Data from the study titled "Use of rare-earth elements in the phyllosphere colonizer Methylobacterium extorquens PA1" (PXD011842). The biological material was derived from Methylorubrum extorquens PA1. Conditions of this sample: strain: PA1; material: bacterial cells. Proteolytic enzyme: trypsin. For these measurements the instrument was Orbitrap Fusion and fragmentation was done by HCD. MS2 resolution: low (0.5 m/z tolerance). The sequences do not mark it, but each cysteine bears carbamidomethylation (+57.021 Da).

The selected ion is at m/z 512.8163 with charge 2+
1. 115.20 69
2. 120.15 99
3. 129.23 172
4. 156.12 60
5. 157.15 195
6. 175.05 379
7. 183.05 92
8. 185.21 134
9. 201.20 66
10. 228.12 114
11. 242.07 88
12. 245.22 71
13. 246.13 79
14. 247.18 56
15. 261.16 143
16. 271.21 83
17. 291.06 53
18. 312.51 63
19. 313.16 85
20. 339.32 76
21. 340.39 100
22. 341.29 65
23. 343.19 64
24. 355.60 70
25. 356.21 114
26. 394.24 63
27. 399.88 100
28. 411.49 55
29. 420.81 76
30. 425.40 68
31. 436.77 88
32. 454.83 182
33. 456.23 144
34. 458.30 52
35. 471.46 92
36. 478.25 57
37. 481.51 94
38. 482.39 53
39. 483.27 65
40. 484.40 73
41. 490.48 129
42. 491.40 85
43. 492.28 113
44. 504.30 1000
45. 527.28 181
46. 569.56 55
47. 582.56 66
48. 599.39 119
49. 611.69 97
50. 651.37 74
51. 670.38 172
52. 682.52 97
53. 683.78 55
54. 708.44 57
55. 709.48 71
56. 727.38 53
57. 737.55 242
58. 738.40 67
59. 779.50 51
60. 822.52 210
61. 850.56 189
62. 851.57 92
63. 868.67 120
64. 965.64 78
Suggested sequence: RGEIAPLLR [99%]
PTMs: none
Intensity explained: 29%
Bond coverage: 6 of 8
Protein's organism: Methylorubrum extorquens
Residues the ladder does not order: G2-E3, P6-L7
Fragment ions: y1 at 175.05, b7 at 737.55, y1-H2O at 157.15, b8 at 850.56, b5 at 527.28, a1 at 129.23, b4 at 456.23, y8 at 868.67, y6 at 682.52, b8 isotope at 851.57, y2-NH3 at 271.21, a7 at 709.48, b7 isotope at 738.40, b3 at 343.19, y5 at 569.56